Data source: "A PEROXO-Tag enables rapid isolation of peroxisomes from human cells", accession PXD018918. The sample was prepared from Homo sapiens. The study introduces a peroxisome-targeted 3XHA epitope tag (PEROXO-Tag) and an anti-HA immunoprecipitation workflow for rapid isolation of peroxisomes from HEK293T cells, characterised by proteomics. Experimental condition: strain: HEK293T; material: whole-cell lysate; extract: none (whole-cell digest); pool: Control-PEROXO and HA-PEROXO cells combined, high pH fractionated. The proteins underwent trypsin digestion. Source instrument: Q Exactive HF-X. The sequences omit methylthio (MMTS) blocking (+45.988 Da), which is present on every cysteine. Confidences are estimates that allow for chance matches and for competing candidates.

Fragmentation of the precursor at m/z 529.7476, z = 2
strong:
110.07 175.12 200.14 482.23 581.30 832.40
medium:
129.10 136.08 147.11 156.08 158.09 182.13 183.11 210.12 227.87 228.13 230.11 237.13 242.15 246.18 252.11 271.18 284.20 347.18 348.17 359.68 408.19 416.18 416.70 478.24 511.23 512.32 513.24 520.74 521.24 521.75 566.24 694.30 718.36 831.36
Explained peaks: 175.12: y_1 | 566.24: y_4 | 694.30: y_5 | 831.36: y_6 | 416.18: y_6^2+ | 228.13: b_2 | 158.09: y_1-NH3 | 210.12: b_2-H2O | 347.18: b_3-H2O | 348.17: b_3-NH3 | 200.14: a_2 | 520.74: prec-H2O^2+ | 110.07: immonium H | 521.24: prec-H2O^2+ M+1 | 521.75: prec-H2O^2+ M+2
Best candidate: QVHQCIER, secure
Mods: only the fixed ones; Error: +0.9 ppm; Explained intensity: 42%; Cleavages seen: 4 of 7; Protein: Protein FAM136A (FAM136A, Q96C01); Protein positions: 49-56; Observed mass: 1057.481 Da